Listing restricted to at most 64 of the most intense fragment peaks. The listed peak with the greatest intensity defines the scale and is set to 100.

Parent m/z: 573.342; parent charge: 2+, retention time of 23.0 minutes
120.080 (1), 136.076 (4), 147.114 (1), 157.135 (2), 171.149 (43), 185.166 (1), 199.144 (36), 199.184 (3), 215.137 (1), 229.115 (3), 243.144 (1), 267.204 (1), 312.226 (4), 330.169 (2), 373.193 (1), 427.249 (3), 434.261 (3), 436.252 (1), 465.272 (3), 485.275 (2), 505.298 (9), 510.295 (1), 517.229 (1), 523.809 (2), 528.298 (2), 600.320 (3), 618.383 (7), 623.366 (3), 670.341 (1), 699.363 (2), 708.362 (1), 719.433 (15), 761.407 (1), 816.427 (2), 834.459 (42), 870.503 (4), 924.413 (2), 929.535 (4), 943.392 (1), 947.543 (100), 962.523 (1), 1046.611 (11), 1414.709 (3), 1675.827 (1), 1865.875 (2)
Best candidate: VVIDTIASSLK
Chance of being right: 99%
Modifications: none
Theoretical neutral mass: 1144.6703 Da
Intensity explained: 84%
Bond coverage: 8 of 10
Assignments: 147.11 [y1], 171.15 [a2], 199.14 [b2], 215.14 [internal TI], 312.23 [b3], 330.17 [internal IDT], 434.26 [y4], 465.27 [y9-H2O++], 505.30 [y5], 510.30 [b5-H2O], 523.81 [y10++], 528.30 [b5], 618.38 [y6], 719.43 [y7], 834.46 [y8], 929.54 [y9-H2O], 947.54 [y9], 1046.61 [y10]

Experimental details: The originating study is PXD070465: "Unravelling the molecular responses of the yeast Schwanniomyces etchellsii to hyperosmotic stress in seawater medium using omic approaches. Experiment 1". Recorded for this sample: organism: Schwanniomyces etchellsii; strain: CECT 11406; material: yeast cells. Digestion was done with trypsin. Instrument used: TripleTOF 6600+.